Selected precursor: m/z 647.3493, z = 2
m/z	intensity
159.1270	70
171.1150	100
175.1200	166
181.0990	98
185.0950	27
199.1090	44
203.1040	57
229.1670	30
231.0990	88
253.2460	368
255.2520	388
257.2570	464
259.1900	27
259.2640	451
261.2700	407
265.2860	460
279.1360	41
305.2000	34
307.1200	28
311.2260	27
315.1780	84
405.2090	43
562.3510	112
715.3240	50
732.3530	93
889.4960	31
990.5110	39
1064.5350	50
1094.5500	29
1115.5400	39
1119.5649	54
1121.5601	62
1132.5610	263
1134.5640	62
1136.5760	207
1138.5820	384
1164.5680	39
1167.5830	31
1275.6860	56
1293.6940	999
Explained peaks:
  175.1200 y1 +R
  405.2090 y3 +TE
  732.3530 y6 +PTE
  562.3510 b2 +[Acetyl]-SK[TMTpro]
  889.4960 b5 +PTE
  715.3240 y6-NH3
  1293.6940 p
Likeliest peptide: [Acetyl]-SK[TMTpro]PTETER
Certainty: 90%
Modifications: acetylation on the N-terminus and a TMTpro tag on K2; Formula: C48[13C]7H93N13[15N]2O20; Theoretical neutral mass: 1292.6897 Da; Bond coverage: 3 of 7; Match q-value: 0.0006; Order not shown by the fragments: S1-K2, P3-E5, T6-E7

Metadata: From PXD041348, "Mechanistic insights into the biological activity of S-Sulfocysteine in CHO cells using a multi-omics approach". Organism of origin: Cricetulus griseus. enzyme=trypsin. The experiment used timsTOF Pro as its mass spectrometer.